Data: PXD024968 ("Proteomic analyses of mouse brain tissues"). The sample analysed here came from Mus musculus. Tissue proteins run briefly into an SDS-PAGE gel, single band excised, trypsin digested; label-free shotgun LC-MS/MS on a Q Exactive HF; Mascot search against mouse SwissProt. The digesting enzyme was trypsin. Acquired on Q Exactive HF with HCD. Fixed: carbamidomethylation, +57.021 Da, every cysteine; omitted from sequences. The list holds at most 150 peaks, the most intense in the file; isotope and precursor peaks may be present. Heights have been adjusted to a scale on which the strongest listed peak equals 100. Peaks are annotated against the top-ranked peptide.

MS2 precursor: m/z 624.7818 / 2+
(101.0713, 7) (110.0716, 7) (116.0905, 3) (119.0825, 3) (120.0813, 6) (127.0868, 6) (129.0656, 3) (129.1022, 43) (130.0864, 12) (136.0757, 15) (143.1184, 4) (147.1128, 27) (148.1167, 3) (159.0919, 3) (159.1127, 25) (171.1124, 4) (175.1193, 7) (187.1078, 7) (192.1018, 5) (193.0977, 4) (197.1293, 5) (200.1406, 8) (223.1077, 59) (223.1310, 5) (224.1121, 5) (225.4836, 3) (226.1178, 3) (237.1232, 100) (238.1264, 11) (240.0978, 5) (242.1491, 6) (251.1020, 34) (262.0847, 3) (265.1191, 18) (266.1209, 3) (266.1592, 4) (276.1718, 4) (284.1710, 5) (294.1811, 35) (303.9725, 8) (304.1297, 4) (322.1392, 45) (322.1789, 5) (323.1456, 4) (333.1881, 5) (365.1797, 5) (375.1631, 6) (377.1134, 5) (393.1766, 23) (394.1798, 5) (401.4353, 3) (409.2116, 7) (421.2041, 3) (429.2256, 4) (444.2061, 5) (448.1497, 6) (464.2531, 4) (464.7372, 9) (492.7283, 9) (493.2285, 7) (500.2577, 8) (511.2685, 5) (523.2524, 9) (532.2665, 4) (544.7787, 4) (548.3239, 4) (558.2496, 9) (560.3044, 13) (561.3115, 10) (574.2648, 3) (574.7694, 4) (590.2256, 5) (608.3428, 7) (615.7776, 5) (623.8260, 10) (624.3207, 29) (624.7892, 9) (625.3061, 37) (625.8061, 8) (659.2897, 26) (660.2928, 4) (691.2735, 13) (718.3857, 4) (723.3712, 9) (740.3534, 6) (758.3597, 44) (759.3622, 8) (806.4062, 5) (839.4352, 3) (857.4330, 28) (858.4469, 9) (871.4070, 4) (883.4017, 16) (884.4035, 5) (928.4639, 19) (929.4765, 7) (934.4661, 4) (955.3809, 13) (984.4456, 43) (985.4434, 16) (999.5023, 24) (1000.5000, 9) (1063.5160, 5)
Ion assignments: 147.1128 -> y1 +K; 294.1811 -> y2 +F; 409.2116 -> y3 +D; 608.3428 -> y5 +AK; 723.3712 -> y6 +D; 883.4017 -> y7 +C; 984.4456 -> y8 +T; 492.7283 -> y8++; 574.2648 -> y9++ +Y; 265.1191 -> b2 +TY; 955.3809 -> b8; 129.1022 -> y1-H2O; 130.0864 -> y1-NH3; 276.1718 -> y2-H2O; 237.1232 -> a2; 615.7776 -> p-H2O++; 377.1134 -> internal TCD; 448.1497 -> internal TCDA; 120.0813 -> immonium F; 136.0757 -> immonium Y; 148.1167 -> y1 isotope; 238.1264 -> a2 isotope; 266.1209 -> b2 isotope; 493.2285 -> y8++ isotope; 574.7694 -> y9++ isotope; 884.4035 -> y7 isotope; 985.4434 -> y8 isotope
Hits:
#1 TYTCDAKDFK - 0.99
Formula: C54H81N13O19S
Monoisotopic mass: 1247.5492 Da
Explained intensity: 36%
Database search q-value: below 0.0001
Taxon: Mus musculus
Neutral mass: 1247.549 Da
Order not fixed by the main ion series: A6-K7
Probably mixed in: SYAAVVTNCHK (2+, m/z 625.30): 251.1020 -> b2; 284.1710 -> y2; 322.1392 -> b3; 393.1766 -> b4; 444.2061 -> y3; 558.2496 -> y4; 758.3597 -> y6; 806.4062 -> b8; 857.4330 -> y7; 999.5023 -> y9